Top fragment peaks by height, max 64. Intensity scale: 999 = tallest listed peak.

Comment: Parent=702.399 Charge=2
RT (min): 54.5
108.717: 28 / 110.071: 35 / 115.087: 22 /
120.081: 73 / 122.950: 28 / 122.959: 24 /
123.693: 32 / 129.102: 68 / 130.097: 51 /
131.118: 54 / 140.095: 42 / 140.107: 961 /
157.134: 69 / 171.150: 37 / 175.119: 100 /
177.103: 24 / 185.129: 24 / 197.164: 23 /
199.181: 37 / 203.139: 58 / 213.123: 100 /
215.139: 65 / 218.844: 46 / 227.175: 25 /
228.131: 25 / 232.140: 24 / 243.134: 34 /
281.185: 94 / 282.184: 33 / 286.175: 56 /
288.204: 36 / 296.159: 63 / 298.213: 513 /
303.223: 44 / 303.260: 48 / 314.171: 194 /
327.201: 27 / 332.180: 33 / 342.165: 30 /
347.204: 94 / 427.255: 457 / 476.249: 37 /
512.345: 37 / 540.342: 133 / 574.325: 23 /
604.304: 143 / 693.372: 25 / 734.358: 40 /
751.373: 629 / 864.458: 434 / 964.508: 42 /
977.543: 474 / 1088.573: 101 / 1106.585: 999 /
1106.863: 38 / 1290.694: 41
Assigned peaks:
* 120.08 = Imm-F
* 175.12 = y_1
* 199.18 = int LI-28
* 215.14 = int EL-28
* 227.18 = int LI
* 243.13 = int EL
* 281.19 = b_2-17
* 286.18 = int K[Propionyl]E-28
* 296.16 = int K[Propionyl]E-18
* 298.21 = b_2
* 314.17 = int K[Propionyl]E
* 347.20 = y_3
* 427.26 = b_3
* 476.25 = y_4
* 512.35 = a_4
* 540.34 = b_4
* 604.30 = y_5
* 751.37 = y_6
* 864.46 = y_7
* 977.54 = y_8
* 1088.57 = y_9-18
* 1106.59 = y_9
* 1290.69 = y_10
Matches:
1. LK[Propionyl]ELIFQETAR	fairly confident, 90%
PTMs: propionylation on K2 | Molecular formula: C64H106N16O19 | Monoisotopic mass: 1402.7820 Da | Cleavages seen: 9 of 10 | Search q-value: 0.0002 | Measured neutral mass: 1402.783 Da | Order not fixed by the main ion series: T9-A10

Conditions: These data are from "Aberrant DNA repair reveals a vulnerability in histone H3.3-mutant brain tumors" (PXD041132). The biological material was derived from Homo sapiens. Sample conditions: run type: blank. Enzyme: trypsin. The instrument in this experiment was Q Exactive HF; ions were fragmented by HCD.